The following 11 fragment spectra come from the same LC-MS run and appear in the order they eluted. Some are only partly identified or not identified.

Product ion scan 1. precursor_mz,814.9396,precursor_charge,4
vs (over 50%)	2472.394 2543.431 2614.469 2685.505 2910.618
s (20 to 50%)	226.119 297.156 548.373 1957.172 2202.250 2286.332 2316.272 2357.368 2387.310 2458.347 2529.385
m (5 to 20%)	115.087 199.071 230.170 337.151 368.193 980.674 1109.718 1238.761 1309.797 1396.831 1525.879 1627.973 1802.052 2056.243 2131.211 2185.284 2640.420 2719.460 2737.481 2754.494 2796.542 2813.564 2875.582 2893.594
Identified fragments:
| m/z | ion |
|---|---|
| 199.071 | b2-H2O |
| 548.373 | y2 |
| 980.674 | y3 |
| 1109.718 | y4 |
| 1238.761 | y5 |
| 1309.797 | y6 |
| 1396.831 | y7 |
| 1525.879 | y8 |
| 2796.542 | y18-H2O |
| 2893.594 | y19-H2O |
Top hit: ESEPQAAADATEVK(tmtpro)ESAEEK(tmtpro)PK(tmtpro)
Estimated confidence: strong, 90%

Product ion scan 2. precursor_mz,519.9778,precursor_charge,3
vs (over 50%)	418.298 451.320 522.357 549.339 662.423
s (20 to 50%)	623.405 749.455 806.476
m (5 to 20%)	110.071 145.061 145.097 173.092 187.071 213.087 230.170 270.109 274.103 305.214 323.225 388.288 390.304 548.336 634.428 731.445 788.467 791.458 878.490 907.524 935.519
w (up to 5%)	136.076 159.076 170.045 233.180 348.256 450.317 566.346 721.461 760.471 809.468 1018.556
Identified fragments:
| m/z | ion |
|---|---|
| 145.061 | SG internal |
| 145.097 | TA-CO internal |
| 159.076 | GE-CO internal |
| 173.092 | TA internal |
| 187.071 | GE internal |
| 274.103 | SGE internal |
| 305.214 | cleaved tag |
| 390.304 | a1 |
| 418.298 | b1 |
| 451.320 | y1 |
| 522.357 | y2 |
| 549.339 | b2 |
| 623.405 | y3 |
| 634.428 | a3 |
| 662.423 | b3 |
| 721.461 | a4 |
| 731.445 | b4-H2O |
| 749.455 | b4 |
| 788.467 | b5-H2O |
| 791.458 | y5-H2O |
| 806.476 | b5 |
| 809.468 | y5 |
| 878.490 | y6-H2O |
| 907.524 | a6 |
| 935.519 | b6 |
| 1018.556 | b7-H2O |
Top hit: (tmtpro)-IMLSGETAK(tmtpro)
Estimated confidence: very strong, 99%

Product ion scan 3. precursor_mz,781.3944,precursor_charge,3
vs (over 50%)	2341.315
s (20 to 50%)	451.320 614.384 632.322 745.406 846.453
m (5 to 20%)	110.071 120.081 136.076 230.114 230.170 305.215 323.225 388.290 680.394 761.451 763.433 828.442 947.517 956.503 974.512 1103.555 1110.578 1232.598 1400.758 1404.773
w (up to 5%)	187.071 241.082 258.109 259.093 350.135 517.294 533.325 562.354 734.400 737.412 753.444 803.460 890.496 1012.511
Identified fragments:
| m/z | ion |
|---|---|
| 120.081 | immonium F |
| 136.076 | immonium Y |
| 187.071 | GE internal |
| 230.114 | TQ internal |
| 241.082 | EE-H2O internal |
| 258.109 | QE internal |
| 259.093 | EE internal |
| 305.215 | cleaved tag |
| 350.135 | EYG internal |
| 451.320 | y1 |
| 517.294 | b2 |
| 614.384 | y2 |
| 632.322 | b3 |
| 745.406 | b4 |
| 761.451 | y3 |
| 828.442 | b5-H2O |
| 846.453 | b5 |
| 890.496 | y4 |
| 947.517 | y5 |
| 956.503 | b6-H2O |
| 974.512 | b6 |
| 1103.555 | b7 |
| 1110.578 | y6 |
| 1232.598 | b8 |
Top hit: (tmtpro)-PDDITQEEYGEFYK(tmtpro)
Estimated confidence: very strong, 99%

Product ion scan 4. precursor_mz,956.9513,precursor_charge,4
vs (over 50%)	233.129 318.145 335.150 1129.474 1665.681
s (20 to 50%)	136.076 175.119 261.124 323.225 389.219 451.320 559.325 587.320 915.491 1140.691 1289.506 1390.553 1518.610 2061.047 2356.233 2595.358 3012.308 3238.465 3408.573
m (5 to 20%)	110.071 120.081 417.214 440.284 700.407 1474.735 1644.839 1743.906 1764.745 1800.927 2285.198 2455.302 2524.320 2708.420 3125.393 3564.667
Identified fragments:
| m/z | ion |
|---|---|
| 110.071 | immonium H |
| 120.081 | immonium F |
| 136.076 | immonium Y |
| 175.119 | y1 |
| 335.150 | y2 |
| 1129.474 | y9 |
| 1289.506 | y10 |
| 1390.553 | y11 |
| 1518.610 | y12 |
| 1665.681 | y13 |
| 1764.745 | y14 |
| 2061.047 | b17 |
Top hit: (tmtpro)-PYGVGLLIAGYDDMGPHVFQTC(cam)PSANYFDC(cam)R
Estimated confidence: strong, 90%

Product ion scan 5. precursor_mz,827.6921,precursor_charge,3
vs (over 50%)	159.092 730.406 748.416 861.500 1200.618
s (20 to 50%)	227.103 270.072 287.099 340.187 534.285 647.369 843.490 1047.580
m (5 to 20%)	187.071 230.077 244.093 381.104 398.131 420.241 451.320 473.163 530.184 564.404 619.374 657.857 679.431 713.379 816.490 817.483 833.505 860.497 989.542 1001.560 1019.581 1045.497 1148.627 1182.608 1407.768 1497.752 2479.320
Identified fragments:
| m/z | ion |
|---|---|
| 159.092 | immonium W |
| 187.071 | GE internal |
| 230.077 | y2 |
| 244.093 | DQ internal |
| 270.072 | y3-NH3 |
| 287.099 | y3 |
| 398.131 | y4-H2O |
| 420.241 | b1 |
| 473.163 | y5 |
| 530.184 | y6 |
| 534.285 | b2 |
| 619.374 | a3 |
| 647.369 | b3 |
| 730.406 | b4-H2O |
| 748.416 | b4 |
| 833.505 | a5 |
| 843.490 | b5-H2O |
| 861.500 | b5 |
| 1019.581 | a6 |
| 1047.580 | b6 |
| 1148.627 | b7 |
Top hit: (tmtpro)-DNLTLWTSDQQDDDGGEGN(-nh3)N
Estimated confidence: very weak, 35%
Other contenders: (tmtpro)-DNLTLWTSDQQDDDGGEGNN(-nh3) - very weak, 35%
Positional isomers that this scan does not fully resolve.

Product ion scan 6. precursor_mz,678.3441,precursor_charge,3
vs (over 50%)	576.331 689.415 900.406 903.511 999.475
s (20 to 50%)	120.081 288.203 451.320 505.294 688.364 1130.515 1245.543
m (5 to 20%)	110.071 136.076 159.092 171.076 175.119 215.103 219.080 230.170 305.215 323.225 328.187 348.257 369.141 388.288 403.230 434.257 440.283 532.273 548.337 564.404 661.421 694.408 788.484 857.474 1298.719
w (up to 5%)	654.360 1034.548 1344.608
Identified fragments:
| m/z | ion |
|---|---|
| 175.119 | y1 |
| 215.103 | VD internal |
| 288.203 | y2 |
| 305.215 | cleaved tag |
| 328.187 | LVD internal |
| 369.141 | VN(-nh3)DG internal |
| 403.230 | y3 |
| 434.257 | b1 |
| 505.294 | b2 |
| 532.273 | y4 |
| 548.337 | a3 |
| 576.331 | b3 |
| 661.421 | a4 |
| 688.364 | y6 |
| 689.415 | b4 |
| 788.484 | b5 |
| 900.406 | y8 |
| 903.511 | b6 |
| 999.475 | y9 |
| 1034.548 | b7 |
| 1130.515 | y10 |
| 1245.543 | y11 |
| 1344.608 | y12 |
Top hit: (tmtpro)-EAALVDMVN(-nh3)DGVEDLR
Estimated confidence: moderate, 75%

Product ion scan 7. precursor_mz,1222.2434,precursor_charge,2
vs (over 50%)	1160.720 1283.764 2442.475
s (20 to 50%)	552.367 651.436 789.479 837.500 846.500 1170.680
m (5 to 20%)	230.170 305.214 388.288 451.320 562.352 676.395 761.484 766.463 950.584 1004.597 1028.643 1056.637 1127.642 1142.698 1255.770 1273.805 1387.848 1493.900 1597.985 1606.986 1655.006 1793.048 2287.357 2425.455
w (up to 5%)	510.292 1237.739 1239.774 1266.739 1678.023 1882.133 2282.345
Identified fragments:
| m/z | ion |
|---|---|
| 305.214 | cleaved tag |
| 451.320 | y1 |
| 510.292 | PLLAD internal |
| 552.367 | y2 |
| 562.352 | b2 |
| 651.436 | y3 |
| 676.395 | b4 |
| 761.484 | a5 |
| 766.463 | y4 |
| 789.479 | b5 |
| 837.500 | y5 |
| 846.500 | b6 |
| 950.584 | y6 |
| 1028.643 | a8 |
| 1056.637 | b8 |
| 1160.720 | y8 |
| 1170.680 | b9 |
| 1255.770 | a10 |
| 1266.739 | b10-NH3 |
| 1273.805 | y9 |
| 1283.764 | b10 |
| 1387.848 | y10 |
| 1493.900 | b12 |
| 1597.985 | y12 |
| 1606.986 | b13 |
| 1655.006 | y13 |
| 1678.023 | b14 |
| 1793.048 | b15 |
| 1882.133 | y16 |
Top hit: K(tmtpro)EGGLGPLNIPLLADVTK(tmtpro)
Estimated confidence: very strong, 99%

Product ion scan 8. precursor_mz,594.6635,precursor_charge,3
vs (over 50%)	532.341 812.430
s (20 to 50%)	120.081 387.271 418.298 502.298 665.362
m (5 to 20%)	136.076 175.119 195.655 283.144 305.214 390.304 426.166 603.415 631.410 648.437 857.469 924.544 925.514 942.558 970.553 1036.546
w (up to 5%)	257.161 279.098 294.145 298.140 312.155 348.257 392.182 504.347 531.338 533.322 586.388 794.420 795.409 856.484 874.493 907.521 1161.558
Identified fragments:
| m/z | ion |
|---|---|
| 120.081 | immonium F |
| 136.076 | immonium Y |
| 175.119 | y1 |
| 257.161 | y2-NH3 |
| 279.098 | YD internal |
| 305.214 | cleaved tag |
| 387.271 | y3 |
| 390.304 | a1 |
| 392.182 | YDL internal |
| 418.298 | b1 |
| 426.166 | FYD internal |
| 502.298 | y4 |
| 504.347 | a2 |
| 532.341 | b2 |
| 603.415 | a3 |
| 631.410 | b3 |
| 665.362 | y5 |
| 794.420 | y6-H2O |
| 795.409 | y6-NH3 |
| 812.430 | y6 |
| 857.469 | b5 |
| 925.514 | y7 |
| 942.558 | a6 |
| 970.553 | b6 |
| 1036.546 | y8-H2O |
Top hit: (tmtpro)-INVN(-nh3)EIFYDLVR
Estimated confidence: moderate, 75%

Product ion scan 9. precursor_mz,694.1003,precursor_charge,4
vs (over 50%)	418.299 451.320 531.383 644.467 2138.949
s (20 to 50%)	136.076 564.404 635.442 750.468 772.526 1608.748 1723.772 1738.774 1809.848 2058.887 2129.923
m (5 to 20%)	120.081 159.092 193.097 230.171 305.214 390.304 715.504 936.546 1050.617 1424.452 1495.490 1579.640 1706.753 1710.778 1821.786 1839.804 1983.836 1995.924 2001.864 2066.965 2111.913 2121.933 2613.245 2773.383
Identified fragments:
| m/z | ion |
|---|---|
| 120.081 | immonium F |
| 136.076 | immonium Y |
| 159.092 | immonium W |
| 305.214 | cleaved tag |
| 390.304 | a1 |
| 418.299 | b1 |
| 451.320 | y1 |
| 531.383 | b2 |
| 564.404 | y2 |
| 635.442 | y3 |
| 644.467 | b3 |
| 715.504 | b4 |
| 750.468 | y4 |
| 772.526 | b5 |
| 936.546 | y5 |
| 1050.617 | b7 |
| 1706.753 | y11-NH3 |
| 1710.778 | a12 |
| 1723.772 | y11 |
| 1738.774 | b12 |
| 1821.786 | y12-NH3 |
| 2001.864 | y13 |
| 2058.887 | y14 |
| 2111.913 | y15-H2O |
| 2121.933 | b15-NH3 |
| 2129.923 | y15 |
| 2138.949 | b15 |
| 2773.383 | precursor |
Top hit: (tmtpro)-LLLAGYDDFNC(cam)NVWDALK(tmtpro) and a calcium ion in place of two protons (+37.947 Da), position not fixed by the fragments
Estimated confidence: strong, 90%

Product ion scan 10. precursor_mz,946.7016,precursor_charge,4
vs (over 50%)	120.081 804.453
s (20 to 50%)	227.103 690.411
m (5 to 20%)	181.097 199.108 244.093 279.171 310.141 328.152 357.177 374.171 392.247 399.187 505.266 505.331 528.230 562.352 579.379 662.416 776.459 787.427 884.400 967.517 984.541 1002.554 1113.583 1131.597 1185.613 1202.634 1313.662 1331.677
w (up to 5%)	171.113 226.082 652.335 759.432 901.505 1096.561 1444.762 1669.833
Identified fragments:
| m/z | ion |
|---|---|
| 120.081 | immonium F |
| 171.113 | LG internal |
| 181.097 | PT-H2O internal |
| 199.108 | PT internal |
| 227.103 | PE internal |
| 244.093 | QD internal |
| 279.171 | y2 |
| 310.141 | PTE-H2O internal |
| 328.152 | PTE internal |
| 357.177 | LQD internal |
| 374.171 | FPE internal |
| 392.247 | b1 |
| 399.187 | PTEA internal |
| 505.266 | y4 |
| 505.331 | b2 |
| 528.230 | PTEAE internal |
| 562.352 | b3 |
| 652.335 | y5 |
| 662.416 | a4 |
| 690.411 | b4 |
| 776.459 | a5 |
| 787.427 | b5-NH3 |
| 804.453 | b5 |
| 901.505 | b6 |
| 984.541 | b7-H2O |
| 1002.554 | b7 |
| 1113.583 | b8-H2O |
| 1131.597 | b8 |
| 1185.613 | b9-NH3 |
| 1202.634 | b9 |
| 1313.662 | b10-H2O |
| 1331.677 | b10 |
| 1444.762 | b11 |
| 1669.833 | b13-H2O |
Top hit: (tmtpro)-SLGQNPTEAELQDMINEVDADGNGTIDFPEFL
Estimated confidence: strong, 90%

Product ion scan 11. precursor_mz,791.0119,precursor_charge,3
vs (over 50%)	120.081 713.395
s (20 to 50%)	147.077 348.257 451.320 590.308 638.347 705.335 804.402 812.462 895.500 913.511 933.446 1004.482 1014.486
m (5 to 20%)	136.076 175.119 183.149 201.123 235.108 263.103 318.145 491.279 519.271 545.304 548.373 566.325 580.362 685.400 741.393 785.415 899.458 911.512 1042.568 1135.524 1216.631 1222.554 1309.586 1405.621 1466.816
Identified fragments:
| m/z | ion |
|---|---|
| 120.081 | immonium F |
| 147.077 | y1 |
| 348.257 | a1 |
| 491.279 | b2 |
| 638.347 | b3 |
| 785.415 | b4 |
| 899.458 | b5 |
| 1014.486 | b6 |
| 1405.621 | b9 |
Top hit: (tmtpro)-ADFFNDFEDLFDDDDVQ
Estimated confidence: strong, 90%

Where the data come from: The sample was prepared from Rattus norvegicus. The sample: material: hippocampus; time: young adult (8 weeks old at start); tmt mix: ethanol gavage and water gavage rats; fraction: 12. Protease for the digest: trypsin. Spectra were acquired on Q Exactive HF.